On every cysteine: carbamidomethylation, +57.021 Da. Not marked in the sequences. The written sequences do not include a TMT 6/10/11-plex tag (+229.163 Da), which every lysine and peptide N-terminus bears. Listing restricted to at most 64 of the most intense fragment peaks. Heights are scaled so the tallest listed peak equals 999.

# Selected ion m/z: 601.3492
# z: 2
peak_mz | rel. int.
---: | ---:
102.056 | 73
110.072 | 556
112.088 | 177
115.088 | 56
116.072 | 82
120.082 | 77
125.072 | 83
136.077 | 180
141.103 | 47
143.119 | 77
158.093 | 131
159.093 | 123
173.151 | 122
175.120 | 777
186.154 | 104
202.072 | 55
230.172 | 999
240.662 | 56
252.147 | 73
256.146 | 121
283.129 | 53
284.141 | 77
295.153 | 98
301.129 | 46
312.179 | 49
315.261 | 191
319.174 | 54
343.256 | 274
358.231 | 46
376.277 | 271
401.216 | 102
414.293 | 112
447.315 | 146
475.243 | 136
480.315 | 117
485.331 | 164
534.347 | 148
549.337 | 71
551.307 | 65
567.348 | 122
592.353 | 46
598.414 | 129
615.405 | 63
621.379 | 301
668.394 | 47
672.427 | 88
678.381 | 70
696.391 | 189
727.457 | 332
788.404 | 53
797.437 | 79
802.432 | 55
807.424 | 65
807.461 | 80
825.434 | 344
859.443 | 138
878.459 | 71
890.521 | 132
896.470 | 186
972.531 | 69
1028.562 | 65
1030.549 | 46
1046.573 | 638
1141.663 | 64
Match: LAALEYHR, probability 99%
Monoisotopic mass: 1200.6818 Da
Precursor mass error: +1.7 ppm
Bond coverage: 7 of 7
Protein: Malic enzyme (NADP) (maeB, Q0KCX7)
Protein positions: 23-30
Precursor neutral mass: 1200.684 Da
Stretches of unproven order: none
Peak labels: 175.120 [y1] | 312.179 [y2] | 475.243 [y3] | 788.404 [y6] | 859.443 [y7] | 343.256 [b1] | 414.293 [b2] | 485.331 [b3] | 598.414 [b4] | 727.457 [b5] | 890.521 [b6] | 158.093 [y1-NH3] | 295.153 [y2-NH3] | 315.261 [a1] | 102.056 [immonium E] | 110.072 [immonium H] | 112.088 [immonium R-NH3] | 136.077 [immonium Y] | 230.172 [intact tag]

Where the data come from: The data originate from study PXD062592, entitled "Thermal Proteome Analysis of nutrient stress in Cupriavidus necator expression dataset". Species: Cupriavidus necator H16. Sample details: strain: H16; material: cells. Proteins were subjected to digestion with trypsin. Instrument used: Q Exactive. The software merged each recognised isotope cluster into one peak at charge 1.